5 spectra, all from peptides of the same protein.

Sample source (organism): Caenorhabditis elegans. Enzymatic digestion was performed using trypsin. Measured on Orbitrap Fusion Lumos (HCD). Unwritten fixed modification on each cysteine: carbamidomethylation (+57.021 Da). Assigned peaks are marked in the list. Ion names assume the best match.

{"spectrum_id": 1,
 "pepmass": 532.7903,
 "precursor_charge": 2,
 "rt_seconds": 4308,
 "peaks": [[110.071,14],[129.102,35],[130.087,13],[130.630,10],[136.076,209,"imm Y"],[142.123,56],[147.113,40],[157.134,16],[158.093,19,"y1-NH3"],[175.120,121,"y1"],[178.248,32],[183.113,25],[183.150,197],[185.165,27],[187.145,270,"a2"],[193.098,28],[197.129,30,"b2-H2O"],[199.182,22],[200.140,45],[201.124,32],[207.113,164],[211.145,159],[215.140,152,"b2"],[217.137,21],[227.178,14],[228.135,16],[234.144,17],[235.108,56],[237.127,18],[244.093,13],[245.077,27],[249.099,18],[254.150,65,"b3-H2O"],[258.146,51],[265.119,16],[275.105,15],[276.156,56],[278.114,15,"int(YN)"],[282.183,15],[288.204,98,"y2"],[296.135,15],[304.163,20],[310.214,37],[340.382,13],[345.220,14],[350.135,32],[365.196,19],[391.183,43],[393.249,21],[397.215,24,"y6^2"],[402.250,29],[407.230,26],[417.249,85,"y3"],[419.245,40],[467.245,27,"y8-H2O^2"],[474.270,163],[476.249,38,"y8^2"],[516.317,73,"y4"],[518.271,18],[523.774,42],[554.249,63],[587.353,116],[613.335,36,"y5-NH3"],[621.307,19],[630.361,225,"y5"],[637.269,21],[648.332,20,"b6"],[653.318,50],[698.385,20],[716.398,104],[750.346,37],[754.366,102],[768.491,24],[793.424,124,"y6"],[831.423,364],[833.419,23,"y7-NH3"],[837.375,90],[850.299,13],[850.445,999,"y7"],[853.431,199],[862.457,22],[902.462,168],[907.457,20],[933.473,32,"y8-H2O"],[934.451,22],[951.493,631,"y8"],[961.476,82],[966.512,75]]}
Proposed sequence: ITGYNVEIR, probability 99%

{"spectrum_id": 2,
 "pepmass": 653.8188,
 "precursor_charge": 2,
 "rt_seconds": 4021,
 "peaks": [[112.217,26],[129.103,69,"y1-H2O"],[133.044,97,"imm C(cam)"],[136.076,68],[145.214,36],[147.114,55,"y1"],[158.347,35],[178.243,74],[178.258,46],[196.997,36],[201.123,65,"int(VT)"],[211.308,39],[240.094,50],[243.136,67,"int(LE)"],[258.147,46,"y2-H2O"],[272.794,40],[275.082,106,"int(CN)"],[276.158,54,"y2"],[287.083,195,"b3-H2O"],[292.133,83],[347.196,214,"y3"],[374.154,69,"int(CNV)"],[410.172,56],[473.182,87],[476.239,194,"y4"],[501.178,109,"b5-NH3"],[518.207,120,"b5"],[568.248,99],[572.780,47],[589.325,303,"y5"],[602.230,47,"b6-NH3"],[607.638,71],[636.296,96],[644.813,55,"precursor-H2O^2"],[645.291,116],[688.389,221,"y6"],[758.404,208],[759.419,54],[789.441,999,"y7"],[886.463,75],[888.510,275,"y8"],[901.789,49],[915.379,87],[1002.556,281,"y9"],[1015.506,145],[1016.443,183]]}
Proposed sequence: GSCNVTVLEAEK, probability 99%

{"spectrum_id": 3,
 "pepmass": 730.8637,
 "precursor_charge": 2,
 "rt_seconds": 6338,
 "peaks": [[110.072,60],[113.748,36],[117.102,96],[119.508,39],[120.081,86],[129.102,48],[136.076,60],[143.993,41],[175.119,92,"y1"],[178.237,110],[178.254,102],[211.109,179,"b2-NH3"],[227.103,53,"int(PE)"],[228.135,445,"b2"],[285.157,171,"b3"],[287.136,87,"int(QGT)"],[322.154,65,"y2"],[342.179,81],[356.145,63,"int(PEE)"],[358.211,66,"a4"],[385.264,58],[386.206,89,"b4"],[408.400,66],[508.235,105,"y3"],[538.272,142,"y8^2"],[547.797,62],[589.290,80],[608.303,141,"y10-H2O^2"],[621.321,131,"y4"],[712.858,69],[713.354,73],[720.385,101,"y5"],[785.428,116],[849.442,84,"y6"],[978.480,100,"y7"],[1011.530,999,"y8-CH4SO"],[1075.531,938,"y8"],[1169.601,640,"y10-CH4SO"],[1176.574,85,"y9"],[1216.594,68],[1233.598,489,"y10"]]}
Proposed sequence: VQGTPEEVLWM(+15.99)R, probability 99%

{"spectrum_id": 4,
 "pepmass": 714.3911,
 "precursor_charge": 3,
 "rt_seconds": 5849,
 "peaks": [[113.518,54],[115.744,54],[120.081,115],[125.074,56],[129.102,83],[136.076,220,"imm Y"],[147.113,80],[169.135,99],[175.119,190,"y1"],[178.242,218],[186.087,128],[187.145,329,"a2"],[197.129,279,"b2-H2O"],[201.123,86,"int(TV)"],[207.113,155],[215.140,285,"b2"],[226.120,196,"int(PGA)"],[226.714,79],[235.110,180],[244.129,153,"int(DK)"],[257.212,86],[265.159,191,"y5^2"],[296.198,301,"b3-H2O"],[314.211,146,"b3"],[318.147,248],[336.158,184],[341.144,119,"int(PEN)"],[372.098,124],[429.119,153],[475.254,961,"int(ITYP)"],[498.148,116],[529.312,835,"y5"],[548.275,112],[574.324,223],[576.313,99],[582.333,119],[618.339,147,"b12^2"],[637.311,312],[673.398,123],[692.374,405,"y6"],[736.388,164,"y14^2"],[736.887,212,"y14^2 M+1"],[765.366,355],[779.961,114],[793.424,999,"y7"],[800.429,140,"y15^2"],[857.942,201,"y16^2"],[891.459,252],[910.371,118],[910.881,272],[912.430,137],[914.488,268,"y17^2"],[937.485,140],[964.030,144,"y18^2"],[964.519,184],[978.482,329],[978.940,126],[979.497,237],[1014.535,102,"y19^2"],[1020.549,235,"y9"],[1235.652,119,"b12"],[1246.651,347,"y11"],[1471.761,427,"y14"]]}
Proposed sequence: ITVIDKPGAPENITYPAVSR, probability 99%

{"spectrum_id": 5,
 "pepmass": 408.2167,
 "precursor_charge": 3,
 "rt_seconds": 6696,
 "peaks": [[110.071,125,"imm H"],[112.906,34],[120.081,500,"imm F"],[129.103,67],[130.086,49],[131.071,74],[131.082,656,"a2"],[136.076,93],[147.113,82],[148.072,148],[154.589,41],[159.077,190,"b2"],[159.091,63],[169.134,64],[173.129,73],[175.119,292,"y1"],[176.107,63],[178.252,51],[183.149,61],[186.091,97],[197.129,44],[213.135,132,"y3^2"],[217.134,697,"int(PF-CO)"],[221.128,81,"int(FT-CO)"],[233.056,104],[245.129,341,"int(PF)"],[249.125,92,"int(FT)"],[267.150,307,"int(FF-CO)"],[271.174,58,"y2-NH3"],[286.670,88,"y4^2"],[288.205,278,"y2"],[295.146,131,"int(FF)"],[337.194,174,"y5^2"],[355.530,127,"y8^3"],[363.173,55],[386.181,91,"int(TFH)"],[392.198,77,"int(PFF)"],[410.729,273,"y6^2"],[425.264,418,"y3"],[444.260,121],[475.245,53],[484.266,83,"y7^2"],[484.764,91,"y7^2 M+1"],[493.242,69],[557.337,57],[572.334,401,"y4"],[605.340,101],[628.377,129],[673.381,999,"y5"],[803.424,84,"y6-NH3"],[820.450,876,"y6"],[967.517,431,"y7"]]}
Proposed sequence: SAPFFTFHLR, probability 99%

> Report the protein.
Twitchin (unc-22, Q23551).